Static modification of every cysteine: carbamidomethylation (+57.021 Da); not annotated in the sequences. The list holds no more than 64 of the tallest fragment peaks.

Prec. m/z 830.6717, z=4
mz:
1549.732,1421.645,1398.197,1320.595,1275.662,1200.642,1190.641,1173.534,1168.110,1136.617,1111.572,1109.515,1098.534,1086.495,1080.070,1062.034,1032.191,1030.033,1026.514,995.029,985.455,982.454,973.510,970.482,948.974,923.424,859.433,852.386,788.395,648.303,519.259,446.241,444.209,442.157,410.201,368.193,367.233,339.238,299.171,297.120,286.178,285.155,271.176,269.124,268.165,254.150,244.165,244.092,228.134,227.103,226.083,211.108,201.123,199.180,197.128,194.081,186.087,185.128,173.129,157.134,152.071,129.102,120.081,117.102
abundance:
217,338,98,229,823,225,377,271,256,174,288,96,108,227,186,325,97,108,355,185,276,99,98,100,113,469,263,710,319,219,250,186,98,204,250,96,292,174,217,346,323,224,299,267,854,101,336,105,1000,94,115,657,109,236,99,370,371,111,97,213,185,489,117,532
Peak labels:
imm. F 120.081
y1-H2O 129.102
int. AL-CO 157.134
int. AL 185.128
int. QG 186.087
b2-NH3 211.108
b2 228.134
y2 244.165
b3 285.155
int. GGAL 299.171
int. DSQL 444.209
y4 519.259
y5 648.303
y7-CH4SO 788.395
y7 852.386
y8-CH4SO 859.433
y8 923.424
b10 985.455
y18 2+ 1026.514
y19-CH4SO 2+ 1030.033
y19 2+ 1062.034
y9 1086.495
b11 1098.534
y20 2+ 1111.572
y21 2+ 1168.110
y10 1173.534
y23 2+ 1275.662
y11 1320.595
y12 1421.645
y13 1549.732
Best candidate: VQGGALEDSQLVAGVAFKKTFSYAGFEM[+15.9949]QPK, probability 99%
PTMs: oxidation on M28; Precursor mass error: -0.5 ppm; Matched intensity: 58%; Protein match: T-complex protein 1 subunit eta (CCT7, Q99832); Protein's organism: Homo sapiens; Precursor neutral mass: 3318.658 Da

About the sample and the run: The biological material was derived from Homo sapiens. The sample was digested using trypsin. MS/MS fragmentation: HCD.